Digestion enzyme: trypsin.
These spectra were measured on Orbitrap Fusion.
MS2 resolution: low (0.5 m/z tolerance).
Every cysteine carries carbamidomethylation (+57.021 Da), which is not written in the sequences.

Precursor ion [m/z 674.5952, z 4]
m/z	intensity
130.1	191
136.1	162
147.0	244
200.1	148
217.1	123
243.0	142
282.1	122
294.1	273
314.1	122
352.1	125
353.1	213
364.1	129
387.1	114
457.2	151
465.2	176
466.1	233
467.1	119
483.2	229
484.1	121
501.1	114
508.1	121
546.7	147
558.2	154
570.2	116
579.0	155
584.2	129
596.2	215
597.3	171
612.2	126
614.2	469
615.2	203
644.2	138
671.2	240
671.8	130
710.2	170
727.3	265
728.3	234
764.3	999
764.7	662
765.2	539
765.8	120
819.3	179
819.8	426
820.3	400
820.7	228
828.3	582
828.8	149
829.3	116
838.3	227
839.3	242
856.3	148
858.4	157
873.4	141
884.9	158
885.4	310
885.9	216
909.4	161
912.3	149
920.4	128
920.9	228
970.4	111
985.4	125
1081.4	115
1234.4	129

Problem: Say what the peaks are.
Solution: 147.0 -> y1; 294.1 -> y2; 457.2 -> y3; 558.2 -> y4; 764.3 -> y14^2; 828.3 -> y15^2; 885.4 -> y16^2; 920.9 -> y17^2; 985.4 -> y18^2; 1234.4 -> y23^2; 483.2 -> b5; 614.2 -> b6; 856.3 -> b8; 282.1 -> b3-17; 352.1 -> b4-18; 353.1 -> b4-17; 465.2 -> b5-18; 596.2 -> b6-18; 838.3 -> b8-18; 200.1 -> a2; 671.2 -> y12^2 or y5-18; 819.8 -> y15-18^2 or y15-17^2; 136.1 -> Imm-Y; 615.2 -> b6 isotope

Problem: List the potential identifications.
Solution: QVAAIMLEALQGEGGIRPGDMTYFK
Conf.: 0.99
Alternatives: none found

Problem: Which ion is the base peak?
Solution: m/z 764.3 = y14^2; the last 14 residues (GEGGIRPGDMTYFK), charge 2+.

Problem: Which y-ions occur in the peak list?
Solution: y1, y2, y3, y4, y14, y15, y16, y17, y18 and y23.